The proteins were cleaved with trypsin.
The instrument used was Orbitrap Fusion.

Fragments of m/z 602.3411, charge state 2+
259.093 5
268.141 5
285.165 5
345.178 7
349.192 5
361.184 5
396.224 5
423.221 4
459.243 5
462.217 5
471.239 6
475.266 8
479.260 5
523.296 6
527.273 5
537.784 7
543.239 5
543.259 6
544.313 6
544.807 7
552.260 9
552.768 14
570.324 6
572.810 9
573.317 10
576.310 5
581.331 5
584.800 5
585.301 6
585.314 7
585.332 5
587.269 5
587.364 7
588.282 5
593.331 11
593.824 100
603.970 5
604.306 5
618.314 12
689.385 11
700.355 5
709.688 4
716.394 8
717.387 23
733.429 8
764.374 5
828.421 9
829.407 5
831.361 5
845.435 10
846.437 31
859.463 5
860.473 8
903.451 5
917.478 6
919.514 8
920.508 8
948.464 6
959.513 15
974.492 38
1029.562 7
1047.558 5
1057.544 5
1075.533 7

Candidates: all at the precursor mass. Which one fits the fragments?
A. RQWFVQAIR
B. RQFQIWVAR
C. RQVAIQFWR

The answer is A. Number of matched b and y ions: 10 for A, 5 for B and 4 for C.

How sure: 99%
Peaks accounted for: y6 (733.429), y7 (919.514), y8 (1047.558), b2 (285.165), b3 (471.239), b4 (618.314), b5 (717.387), b6 (845.435), b6(2+) (423.221), b8 (1029.562), y6-17 (716.394), b2-17 (268.141), b5-17 (700.355), b6-17 (828.421), a5 (689.385), precursor-18(2+) (593.331), precursor-17(2+) (593.824)
Probable co-eluting peptide: FKAGAELEGAVN, 2+, precursor 603.31. Ions: b5 (475.266), b6 (604.306), b9 (903.451), b10 (974.492)